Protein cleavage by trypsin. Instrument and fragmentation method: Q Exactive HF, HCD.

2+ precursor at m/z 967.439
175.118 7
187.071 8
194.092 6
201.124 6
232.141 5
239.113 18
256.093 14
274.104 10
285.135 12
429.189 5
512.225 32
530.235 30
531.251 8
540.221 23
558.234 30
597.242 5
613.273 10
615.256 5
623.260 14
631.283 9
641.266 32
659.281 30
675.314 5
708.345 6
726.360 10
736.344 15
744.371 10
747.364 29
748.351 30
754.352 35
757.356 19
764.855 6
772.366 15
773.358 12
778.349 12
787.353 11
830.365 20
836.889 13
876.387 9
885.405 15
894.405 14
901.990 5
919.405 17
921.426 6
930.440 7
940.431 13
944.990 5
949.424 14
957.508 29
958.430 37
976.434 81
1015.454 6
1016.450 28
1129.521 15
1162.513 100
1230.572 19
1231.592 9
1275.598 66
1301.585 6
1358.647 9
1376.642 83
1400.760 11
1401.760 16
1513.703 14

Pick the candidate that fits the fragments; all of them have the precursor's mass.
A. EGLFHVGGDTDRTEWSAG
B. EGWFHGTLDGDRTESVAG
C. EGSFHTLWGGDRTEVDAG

C. Matched b and y ions stand at 2 for A, 2 for B and 17 for C.

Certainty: 0.99
What each peak is:
747.364,y7
919.405,y9
976.434,y10
1162.513,y11
1275.598,y12
1376.642,y13
1513.703,y14
757.356,y14 2+
187.071,b2
274.104,b3
558.234,b5
659.281,b6
772.366,b7
1015.454,b9
787.353,b14 2+
836.889,b15 2+
894.405,b16 2+
1358.647,y13-H2O
748.351,y14-H2O 2+
256.093,b3-H2O
540.221,b5-H2O
641.266,b6-H2O
754.352,b7-H2O
940.431,b8-H2O
778.349,b14-H2O 2+
885.405,b16-H2O 2+
530.235,a5
631.283,a6
744.371,a7
239.113,internal-HT
285.135,internal-FH
429.189,internal-GSFH